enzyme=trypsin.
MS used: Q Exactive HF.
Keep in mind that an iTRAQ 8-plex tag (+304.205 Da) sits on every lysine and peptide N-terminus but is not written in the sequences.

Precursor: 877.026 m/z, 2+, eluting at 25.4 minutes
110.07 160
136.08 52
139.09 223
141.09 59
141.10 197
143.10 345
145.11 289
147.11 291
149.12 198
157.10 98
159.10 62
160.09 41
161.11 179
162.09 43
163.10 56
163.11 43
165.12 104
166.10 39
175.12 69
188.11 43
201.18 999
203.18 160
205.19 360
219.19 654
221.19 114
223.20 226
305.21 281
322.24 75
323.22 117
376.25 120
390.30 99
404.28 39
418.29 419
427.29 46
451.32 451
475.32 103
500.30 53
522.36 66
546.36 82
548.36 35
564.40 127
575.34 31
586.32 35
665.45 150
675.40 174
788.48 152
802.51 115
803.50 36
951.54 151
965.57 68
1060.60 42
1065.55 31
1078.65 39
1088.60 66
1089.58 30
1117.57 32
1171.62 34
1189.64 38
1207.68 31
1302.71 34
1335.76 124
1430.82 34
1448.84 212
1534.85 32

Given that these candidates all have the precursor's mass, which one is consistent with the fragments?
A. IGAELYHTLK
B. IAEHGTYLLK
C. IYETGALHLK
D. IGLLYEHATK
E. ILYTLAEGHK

Choose A, IGAELYHTLK.

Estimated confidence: 99%
Fragment ions: immonium H 110.07 | immonium Y 136.08 | whole tag 305.21 | a1 390.30 | b1 418.29 | y1 451.32 | b2 475.32 | b3 546.36 | y2 564.40 | b8-H2O 2+ 586.32 | y3 665.45 | b4 675.40 | b5 788.48 | y4 802.51 | b6 951.54 | y5 965.57 | a7 1060.60 | y6 1078.65 | b7 1088.60 | b8-H2O 1171.62 | b8 1189.64 | y7 1207.68 | y9 1335.76